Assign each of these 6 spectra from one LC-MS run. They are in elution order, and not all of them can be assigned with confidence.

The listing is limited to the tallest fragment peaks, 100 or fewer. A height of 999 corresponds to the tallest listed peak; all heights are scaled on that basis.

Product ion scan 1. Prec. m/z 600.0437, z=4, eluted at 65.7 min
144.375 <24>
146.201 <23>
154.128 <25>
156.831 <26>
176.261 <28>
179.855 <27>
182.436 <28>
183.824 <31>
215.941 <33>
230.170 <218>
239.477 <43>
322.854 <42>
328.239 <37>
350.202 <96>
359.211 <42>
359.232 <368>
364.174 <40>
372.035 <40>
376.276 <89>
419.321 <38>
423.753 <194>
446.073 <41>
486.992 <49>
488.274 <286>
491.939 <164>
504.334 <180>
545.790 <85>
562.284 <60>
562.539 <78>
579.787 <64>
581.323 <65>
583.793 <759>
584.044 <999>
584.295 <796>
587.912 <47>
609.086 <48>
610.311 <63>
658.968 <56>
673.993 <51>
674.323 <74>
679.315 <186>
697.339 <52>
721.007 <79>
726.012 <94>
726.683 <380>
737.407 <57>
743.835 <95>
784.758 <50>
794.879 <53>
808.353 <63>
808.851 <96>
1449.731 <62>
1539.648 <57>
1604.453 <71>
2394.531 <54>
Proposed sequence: [TMT6plex]-M[Oxidation]ERETNGNEDEEGRQK[TMT6plex] with an M+1 precursor
Match confidence: 95%
Other candidates: none
PTMs: a TMT 6/10/11-plex tag on the N-terminus, oxidation on M1 and a TMT 6/10/11-plex tag on K16 | Monoisotopic mass: 2395.1440 Da | Protein: Probable ATP-dependent RNA helicase DDX23 (DDX23, Q9BUQ8) | Position in protein: 221-236
Peaks accounted for: 584.044 = p-CH4SO^4 13C, 584.295 = p-CH4SO^4 13C2, 583.793 = p-CH4SO^4, 359.232 = y4^2, 488.274 = y6^2, 230.170 = whole tag, 423.753 = y5^2, 504.334 = y2, 376.276 = y1, 545.790 = y7^2, 674.323 = y15^3 13C, 610.311 = y8^2, 794.879 = y12-NH3^2, 673.993 = y15^3

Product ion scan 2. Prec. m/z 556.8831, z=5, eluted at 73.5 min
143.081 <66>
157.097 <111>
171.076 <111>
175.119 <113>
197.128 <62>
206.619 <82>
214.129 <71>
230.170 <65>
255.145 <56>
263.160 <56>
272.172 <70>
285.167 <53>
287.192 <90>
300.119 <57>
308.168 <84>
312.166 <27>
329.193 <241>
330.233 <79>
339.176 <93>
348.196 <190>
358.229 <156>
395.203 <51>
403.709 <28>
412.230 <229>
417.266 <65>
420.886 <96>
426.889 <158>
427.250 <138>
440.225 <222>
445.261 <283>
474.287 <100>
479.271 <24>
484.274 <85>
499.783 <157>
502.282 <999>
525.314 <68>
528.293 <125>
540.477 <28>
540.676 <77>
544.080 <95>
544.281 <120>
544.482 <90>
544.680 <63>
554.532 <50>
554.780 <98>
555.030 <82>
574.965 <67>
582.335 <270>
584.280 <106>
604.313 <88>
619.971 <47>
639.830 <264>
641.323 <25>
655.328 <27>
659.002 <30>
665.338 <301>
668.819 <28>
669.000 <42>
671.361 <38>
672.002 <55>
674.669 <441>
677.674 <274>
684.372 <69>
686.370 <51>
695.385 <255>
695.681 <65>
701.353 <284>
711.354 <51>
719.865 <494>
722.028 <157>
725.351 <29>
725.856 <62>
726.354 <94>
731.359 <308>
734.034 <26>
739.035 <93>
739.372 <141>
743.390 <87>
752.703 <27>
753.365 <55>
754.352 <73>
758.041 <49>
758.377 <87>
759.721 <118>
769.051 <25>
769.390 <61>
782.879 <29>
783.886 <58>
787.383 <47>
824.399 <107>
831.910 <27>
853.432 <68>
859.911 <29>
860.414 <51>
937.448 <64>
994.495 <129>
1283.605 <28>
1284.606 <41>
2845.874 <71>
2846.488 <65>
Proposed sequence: [TMT6plex]-GASGP[Oxidation]AGVRGPNGDAGRP[Oxidation]GEP[Oxidation]GLM[Oxidation]GPR
Match confidence: 40%
Other candidates: other (confidence 60%)
Peaks accounted for: 502.282 = b4, 719.865 = b14^2, 674.669 = b20^3, 731.359 = b22^3, 445.261 = b3, 582.335 = y6-CH4SO, 695.385 = y7-CH4SO, 329.193 = y3, 412.230 = y4-CH4SO, 499.783 = b9^2, 358.229 = b2, 427.250 = b3-H2O, 994.495 = y10-CH4SO, 528.293 = b10^2, 544.281 = p-CH4SO^5 13C, 175.119 = y1, 474.287 = a4, 544.080 = p-CH4SO^5, 287.192 = b1, 544.482 = p-CH4SO^5 13C2, 743.390 = b7, 484.274 = b4-H2O, 330.233 = a2, 272.172 = y2, 853.432 = b17-NH3^2, 525.314 = y5-CH4SO, 574.965 = b17^3, 417.266 = a3, 230.170 = whole tag, 544.680 = p-CH4SO^5 13C3, 769.390 = b23^3 13C, 300.119 = int P[Oxidation]GE, 255.145 = y2-NH3, 285.167 = int AGR, 686.370 = b6, 711.354 = b14-NH3^2, 312.166 = y3-NH3, 769.051 = b23^3

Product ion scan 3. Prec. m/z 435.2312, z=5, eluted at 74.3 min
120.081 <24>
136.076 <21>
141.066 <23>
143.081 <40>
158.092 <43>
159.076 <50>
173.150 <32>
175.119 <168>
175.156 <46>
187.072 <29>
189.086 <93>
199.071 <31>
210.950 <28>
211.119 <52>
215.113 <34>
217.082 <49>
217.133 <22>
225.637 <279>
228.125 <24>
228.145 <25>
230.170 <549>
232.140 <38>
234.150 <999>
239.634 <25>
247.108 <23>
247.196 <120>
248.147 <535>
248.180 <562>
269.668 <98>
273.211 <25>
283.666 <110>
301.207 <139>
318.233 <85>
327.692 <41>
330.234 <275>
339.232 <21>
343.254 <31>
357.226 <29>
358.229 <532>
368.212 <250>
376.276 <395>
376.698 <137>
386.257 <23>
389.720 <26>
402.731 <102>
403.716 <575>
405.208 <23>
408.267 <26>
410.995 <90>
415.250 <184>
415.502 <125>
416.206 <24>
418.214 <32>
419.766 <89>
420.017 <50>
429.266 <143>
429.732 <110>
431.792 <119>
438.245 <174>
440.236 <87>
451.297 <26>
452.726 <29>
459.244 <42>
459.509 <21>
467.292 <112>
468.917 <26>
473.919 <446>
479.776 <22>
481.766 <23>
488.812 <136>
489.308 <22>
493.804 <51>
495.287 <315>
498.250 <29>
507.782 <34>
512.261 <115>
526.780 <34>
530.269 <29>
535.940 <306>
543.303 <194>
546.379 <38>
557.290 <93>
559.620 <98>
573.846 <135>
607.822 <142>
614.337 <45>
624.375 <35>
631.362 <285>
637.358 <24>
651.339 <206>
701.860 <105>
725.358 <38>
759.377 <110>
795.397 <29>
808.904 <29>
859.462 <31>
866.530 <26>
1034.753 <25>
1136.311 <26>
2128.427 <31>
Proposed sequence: [TMT6plex]-QHAADTSEARPFRGSVGR with an M+1 precursor
Match confidence: 99%
Other candidates: none
PTMs: a TMT 6/10/11-plex tag on the N-terminus | Monoisotopic mass: 2170.1195 Da | Protein: SPATS2-like protein (SPATS2L, Q9NUQ6) | Position in protein: 512-529
Peaks accounted for: 230.170 = whole tag, 248.147 = b2^2, 358.229 = b1, 473.919 = y13^3, 495.287 = b2, 535.940 = y15^3, 631.362 = y6, 330.234 = a1, 368.212 = y10^3, 651.339 = y12-NH3^2, 543.303 = y10-NH3^2, 438.245 = y8^2, 175.119 = y1, 607.822 = y11-NH3^2, 376.698 = b5^2, 512.261 = y14^3, 467.292 = a2, 759.377 = y14-NH3^2, 283.666 = b3^2, 429.732 = y8-NH3^2, 701.860 = y13-NH3^2, 559.620 = y16^3, 189.086 = int TS, 440.236 = y12^3, 159.076 = int AD-CO, 217.082 = int DT, 614.337 = y6-NH3, 158.092 = y1-NH3, 143.081 = int AA, 232.140 = y2, 507.782 = y9-NH3^2, 215.113 = y2-NH3, 418.214 = b6-H2O^2, 199.071 = int DT-H2O, 187.072 = int AD, 389.720 = y7^2, 239.634 = b2-NH3^2, 228.145 = int AR, 637.358 = b4, 120.081 = F immonium

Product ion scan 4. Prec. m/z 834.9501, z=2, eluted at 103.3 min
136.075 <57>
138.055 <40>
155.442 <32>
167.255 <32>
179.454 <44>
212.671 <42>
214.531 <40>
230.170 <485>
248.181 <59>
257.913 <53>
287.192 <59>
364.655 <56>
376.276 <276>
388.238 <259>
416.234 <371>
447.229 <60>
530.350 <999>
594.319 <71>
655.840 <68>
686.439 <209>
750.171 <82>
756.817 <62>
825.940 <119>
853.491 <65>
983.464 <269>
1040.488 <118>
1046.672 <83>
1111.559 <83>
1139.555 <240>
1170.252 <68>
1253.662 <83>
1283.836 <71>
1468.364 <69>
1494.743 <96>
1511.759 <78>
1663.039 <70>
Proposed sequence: [TMT6plex]-GEP[Oxidation]GGPGADGVPGK[TMT6plex]
Match confidence: 20%
Other candidates: [TMT6plex]-GEPGGP[Oxidation]GADGVPGK[TMT6plex] (confidence 20%); other (confidence 60%)
These differ only in where the modification sits.
Peaks accounted for (first sequence): 530.350 = y3, 230.170 = whole tag, 416.234 = b2, 376.276 = y1, 983.464 = b9, 388.238 = a2, 1139.555 = b11, 686.439 = y5, 825.940 = p-H2O^2, 1040.488 = b10, 1111.559 = a11, 1253.662 = y12, 287.192 = b1

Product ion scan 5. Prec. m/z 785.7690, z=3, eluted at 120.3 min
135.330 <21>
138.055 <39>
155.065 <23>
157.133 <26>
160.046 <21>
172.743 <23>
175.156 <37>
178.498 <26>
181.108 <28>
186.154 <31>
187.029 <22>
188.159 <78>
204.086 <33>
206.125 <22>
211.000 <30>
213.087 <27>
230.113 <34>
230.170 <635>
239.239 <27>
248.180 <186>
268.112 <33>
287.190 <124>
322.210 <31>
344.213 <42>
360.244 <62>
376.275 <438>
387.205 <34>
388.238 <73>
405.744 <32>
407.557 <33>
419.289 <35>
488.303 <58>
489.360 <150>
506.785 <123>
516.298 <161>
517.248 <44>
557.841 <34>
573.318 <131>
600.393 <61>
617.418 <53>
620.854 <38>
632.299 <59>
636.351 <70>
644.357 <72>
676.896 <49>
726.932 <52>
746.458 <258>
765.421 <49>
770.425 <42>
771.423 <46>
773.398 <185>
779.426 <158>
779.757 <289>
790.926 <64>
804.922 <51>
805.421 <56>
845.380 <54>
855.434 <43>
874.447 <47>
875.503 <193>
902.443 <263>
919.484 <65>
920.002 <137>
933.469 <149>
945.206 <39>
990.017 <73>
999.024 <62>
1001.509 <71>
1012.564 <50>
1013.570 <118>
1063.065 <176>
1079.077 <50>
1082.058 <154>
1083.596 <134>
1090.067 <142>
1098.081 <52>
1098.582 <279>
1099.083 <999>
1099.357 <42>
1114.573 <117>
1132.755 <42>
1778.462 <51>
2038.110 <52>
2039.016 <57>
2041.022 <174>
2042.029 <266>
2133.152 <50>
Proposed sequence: [TMT6plex]-GTQGAEEVLRAHEEQLK[TMT6plex] with an M+2 precursor
Match confidence: 99%
Other candidates: none
PTMs: a TMT 6/10/11-plex tag on the N-terminus and a TMT 6/10/11-plex tag on K17 | Monoisotopic mass: 2352.2803 Da | Protein: Plectin (PLEC, Q15149) | Position in protein: 1234-1250
Peaks accounted for: 230.170 = whole tag, 376.275 = y1, 779.757 = p-NH3^3 13C, 902.443 = b7, 746.458 = y4, 875.503 = y5, 773.398 = b6, 516.298 = b3, 779.426 = p-NH3^3, 489.360 = y2, 1083.596 = y7, 573.318 = b4, 287.190 = b1, 506.785 = y6^2, 1013.570 = y6 13C, 388.238 = b2, 644.357 = b5, 1001.509 = b8, 360.244 = a2, 600.393 = y3-NH3, 488.303 = a3, 617.418 = y3, 1012.564 = y6, 676.896 = y9^2, 874.447 = a7

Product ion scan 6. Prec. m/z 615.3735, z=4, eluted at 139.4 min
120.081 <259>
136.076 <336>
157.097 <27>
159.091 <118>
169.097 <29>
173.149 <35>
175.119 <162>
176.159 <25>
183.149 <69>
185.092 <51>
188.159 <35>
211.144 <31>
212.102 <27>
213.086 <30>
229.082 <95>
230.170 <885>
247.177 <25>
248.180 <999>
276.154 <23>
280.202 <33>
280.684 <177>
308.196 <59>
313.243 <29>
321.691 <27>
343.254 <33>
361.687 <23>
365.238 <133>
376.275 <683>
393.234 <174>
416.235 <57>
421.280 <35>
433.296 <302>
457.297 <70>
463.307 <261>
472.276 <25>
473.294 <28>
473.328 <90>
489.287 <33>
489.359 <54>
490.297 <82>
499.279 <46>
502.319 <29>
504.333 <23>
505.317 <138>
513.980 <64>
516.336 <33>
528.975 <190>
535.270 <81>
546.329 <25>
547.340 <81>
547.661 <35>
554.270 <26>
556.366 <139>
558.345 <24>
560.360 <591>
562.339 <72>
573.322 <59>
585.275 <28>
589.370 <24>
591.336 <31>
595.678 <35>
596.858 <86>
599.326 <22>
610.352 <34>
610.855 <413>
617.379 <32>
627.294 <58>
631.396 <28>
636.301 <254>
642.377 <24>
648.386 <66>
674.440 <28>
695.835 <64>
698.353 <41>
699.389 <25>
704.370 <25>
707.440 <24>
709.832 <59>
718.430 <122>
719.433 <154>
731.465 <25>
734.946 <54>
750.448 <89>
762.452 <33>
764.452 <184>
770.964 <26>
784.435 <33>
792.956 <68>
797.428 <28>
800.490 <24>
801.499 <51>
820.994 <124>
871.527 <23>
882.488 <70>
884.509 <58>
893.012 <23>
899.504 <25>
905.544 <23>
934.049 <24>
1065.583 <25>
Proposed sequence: [TMT6plex]-YPTQSGK[TMT6plex]PPLLVSAPSK[TMT6plex] with an M+1 precursor
Match confidence: 99%
Other candidates: none
PTMs: a TMT 6/10/11-plex tag on the N-terminus, a TMT 6/10/11-plex tag on K7 and a TMT 6/10/11-plex tag on K17 | Monoisotopic mass: 2456.4611 Da | Protein: ATP-dependent RNA helicase DDX24 (DDX24, Q9GZR7) | Position in protein: 809-825
Peaks accounted for: 230.170 = whole tag, 376.275 = y1, 560.360 = y3, 610.855 = b7^2, 136.076 = Y immonium, 463.307 = y2, 764.452 = b10^2, 280.684 = y3^2, 393.234 = b1, 719.433 = y5 13C, 365.238 = a1, 820.994 = b11^2, 718.430 = y5, 308.196 = int PPL, 573.322 = b3-H2O, 421.280 = int PPLL, 591.336 = b3, 502.319 = int SGK[TMT6plex], 631.396 = y4, 472.276 = b2-H2O, 699.389 = b9-NH3^2

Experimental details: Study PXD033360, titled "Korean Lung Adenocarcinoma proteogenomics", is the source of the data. The specimen is from Homo sapiens. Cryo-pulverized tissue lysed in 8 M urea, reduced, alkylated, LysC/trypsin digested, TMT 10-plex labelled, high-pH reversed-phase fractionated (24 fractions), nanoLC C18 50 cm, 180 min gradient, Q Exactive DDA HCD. Recorded for this sample: material: lung tissue; clinical group: never-smoker lung adenocarcinoma without EGFR or ALK alteration; extract: tryptic peptides, high-pH reversed-phase fraction, global proteome; fraction: 24. Digestion enzyme: trypsin. Fragmentation: HCD; instrument: Q Exactive.